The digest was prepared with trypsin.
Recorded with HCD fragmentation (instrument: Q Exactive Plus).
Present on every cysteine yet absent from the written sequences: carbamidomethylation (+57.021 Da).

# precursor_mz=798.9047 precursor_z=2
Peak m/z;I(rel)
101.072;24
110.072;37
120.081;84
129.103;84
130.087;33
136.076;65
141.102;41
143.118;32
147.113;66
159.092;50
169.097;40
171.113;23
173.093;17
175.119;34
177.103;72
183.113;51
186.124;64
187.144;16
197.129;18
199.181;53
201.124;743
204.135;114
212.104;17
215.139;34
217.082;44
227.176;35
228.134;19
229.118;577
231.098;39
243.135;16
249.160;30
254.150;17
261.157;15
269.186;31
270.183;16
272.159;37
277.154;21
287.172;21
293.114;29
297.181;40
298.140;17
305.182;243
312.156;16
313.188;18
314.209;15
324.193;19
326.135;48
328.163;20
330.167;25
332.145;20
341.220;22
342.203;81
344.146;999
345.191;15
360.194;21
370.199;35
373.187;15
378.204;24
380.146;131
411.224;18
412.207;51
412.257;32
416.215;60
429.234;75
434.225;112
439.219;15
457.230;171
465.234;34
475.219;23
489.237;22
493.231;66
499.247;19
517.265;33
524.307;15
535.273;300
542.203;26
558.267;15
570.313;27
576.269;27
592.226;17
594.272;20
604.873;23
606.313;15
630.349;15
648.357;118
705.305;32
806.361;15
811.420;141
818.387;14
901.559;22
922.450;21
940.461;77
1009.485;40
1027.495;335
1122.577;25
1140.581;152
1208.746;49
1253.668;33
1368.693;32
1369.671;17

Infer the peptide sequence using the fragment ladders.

The uncharged mass of the precursor at m/z 798.9047 (2+) is 1595.795 Da.

We read the y series from the C-terminus, starting from water plus a proton (19.018):
y1 147.113: +128.095 = K
y2 204.135: +57.022 = G
y3 305.182: +101.047 = T
y4 434.225: +129.043 = E
y5 535.273: +101.048 = T
y6 648.357: +113.084 = L/I
y7 811.420: +163.063 = Y
y8 940.461: +129.041 = E
y9 1027.495: +87.034 = S
y10 1140.581: +113.086 = L/I
y11 1253.668: +113.087 = L/I
y12 1368.693: +115.025 = D
End of the y ladder to MH+: 228.11 = a gap that fits D + L/I, or E + V, or M + P (order open)

b ions in order from the N-terminus, measured from a proton (1.007):
b2 229.118: +228.111 = a gap that fits D + L/I, or E + V, or M + P (order open)
b3 344.146: +115.028 = D
b4 457.230: +113.084 = L/I
b5 570.313: +113.083 = L/I

Reading, N- to C-terminus: (228.111 Da)DLLSEYLTETGK (unresolved stretches are given as masses). Leu and Ile weigh the same, so both are written L.

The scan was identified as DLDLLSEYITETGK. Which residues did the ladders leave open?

The gap of 228.111 is DL, calculated 228.111.
Peptide mass: 1595.793 Da (calculated).

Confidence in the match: very strong, 99%
Explained peaks: 129.103 -> y1-H2O | 130.087 -> y1-NH3 | 136.076 -> Imm-Y | 147.113 -> y1 | 186.124 -> y2-H2O | 187.144 -> int IT-CO | 197.129 -> int IT-H2O | 199.181 -> int LL-CO | 201.124 -> a2 | 204.135 -> y2 | 215.139 -> int IT | 217.082 -> int SE | 227.176 -> int LL | 229.118 -> b2 | 231.098 -> int TE | 249.160 -> int YI-CO | 277.154 -> int YI | 287.172 -> y3-H2O | 293.114 -> int EY | 305.182 -> y3 | 312.156 -> int LSE-H2O | 314.209 -> int LLS | 326.135 -> b3-H2O | 330.167 -> int LSE | 332.145 -> int TET | 342.203 -> int LDL | 344.146 -> b3 | 360.194 -> int YIT-H2O | 378.204 -> int YIT | 380.146 -> int SEY | 416.215 -> y4-H2O | 429.234 -> a4 | 434.225 -> y4 | 439.219 -> b4-H2O | 457.230 -> b4 | 493.231 -> int LSEY | 517.265 -> y5-H2O | 535.273 -> y5 | 570.313 -> b5 | 630.349 -> y6-H2O | 648.357 -> y6 | 811.420 -> y7 | 922.450 -> y8-H2O | 940.461 -> y8 | 1009.485 -> y9-H2O | 1027.495 -> y9 | 1122.577 -> y10-H2O | 1140.581 -> y10 | 1253.668 -> y11 | 1368.693 -> y12